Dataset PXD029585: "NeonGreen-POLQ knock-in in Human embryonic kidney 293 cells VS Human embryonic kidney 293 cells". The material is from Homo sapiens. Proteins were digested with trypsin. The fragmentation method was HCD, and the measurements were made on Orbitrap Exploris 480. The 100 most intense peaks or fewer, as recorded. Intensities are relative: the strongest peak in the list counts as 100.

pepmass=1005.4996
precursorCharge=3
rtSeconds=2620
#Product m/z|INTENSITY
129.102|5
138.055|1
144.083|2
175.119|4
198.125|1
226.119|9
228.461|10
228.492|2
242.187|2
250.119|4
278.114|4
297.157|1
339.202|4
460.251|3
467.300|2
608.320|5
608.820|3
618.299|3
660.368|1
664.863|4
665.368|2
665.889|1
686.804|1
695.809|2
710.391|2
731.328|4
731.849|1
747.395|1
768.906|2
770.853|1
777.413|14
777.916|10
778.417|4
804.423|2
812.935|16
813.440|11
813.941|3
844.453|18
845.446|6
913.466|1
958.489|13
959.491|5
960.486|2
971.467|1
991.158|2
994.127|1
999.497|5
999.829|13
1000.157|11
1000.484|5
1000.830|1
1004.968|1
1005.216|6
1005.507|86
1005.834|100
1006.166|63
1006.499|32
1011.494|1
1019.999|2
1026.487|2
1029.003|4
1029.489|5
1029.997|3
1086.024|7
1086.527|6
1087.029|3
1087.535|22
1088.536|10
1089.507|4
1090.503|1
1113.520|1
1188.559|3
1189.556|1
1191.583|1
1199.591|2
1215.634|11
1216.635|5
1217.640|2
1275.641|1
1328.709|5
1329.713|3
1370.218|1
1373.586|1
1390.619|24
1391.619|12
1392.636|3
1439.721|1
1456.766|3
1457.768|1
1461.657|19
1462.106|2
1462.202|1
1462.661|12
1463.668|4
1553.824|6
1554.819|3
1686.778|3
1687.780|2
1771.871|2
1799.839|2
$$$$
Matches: {"NYSPRPESGTVSDAPQLKENPSTVGVER": 0.99}
Modifications: none
Molecular formula: C127H204N38O47
Share of listed intensity explained: 52%
Bond coverage: 16 of 27
Neutral mass: 3013.477 Da
Residues whose order the peaks leave open: N1-Y2, S3-R5, P6-T10, S12-D13, T23-V24, G25-E27
Ions assigned:
- 175.12: y1
- 460.25: y4
- 660.37: y6
- 747.40: y7
- 844.45: y8
- 958.49: y9
- 1087.54: y10
- 1215.63: y11
- 608.32: y11^2
- 1328.71: y12
- 664.86: y12^2
- 1456.77: y13
- 1553.82: y14
- 777.41: y14^2
- 812.94: y15^2
- 278.11: b2
- 618.30: b5
- 1089.51: b10
- 1188.56: b11
- 1390.62: b13
- 695.81: b13^2
- 1461.66: b14
- 731.33: b14^2
- 1686.78: b16
- 1799.84: b17
- 1029.00: b19^2
- 1086.02: b20^2
- 1439.72: y13-NH3
- 768.91: y14-NH3^2
- 804.42: y15-NH3^2
- 1373.59: b13-NH3
- 686.80: b13-H2O^2
- 770.85: b15-H2O^2
- 1020.00: b19-H2O^2
- 250.12: a2
- 999.50: prec-H2O^3
- 999.83: prec-NH3^3
- 198.13: int PQ-CO
- 226.12: int PQ
- 242.19: int LK
- 297.16: int APQ
- 339.20: int PQL
- 467.30: int PQLK
- 608.82: y11^2+i
- 665.37: y12^2+i
- 777.92: y14^2+i
- 778.42: y14^2+2i
- 813.44: y15^2+i
- 813.94: y15^2+2i
- 959.49: y9+i
- 1000.16: prec-NH3^3+i
- 1000.48: prec-NH3^3+2i
- 1086.53: b20^2+i
- 1087.03: b20^2+2i
- 1088.54: y10+i
- 1090.50: b10+i
- 1189.56: b11+i
- 1216.64: y11+i
- 1217.64: y11+2i
- 1329.71: y12+i
- 1391.62: b13+i
- 1457.77: y13+i
- 1462.66: b14+i
- 1463.67: b14+2i
- 1554.82: y14+i
- 1687.78: b16+i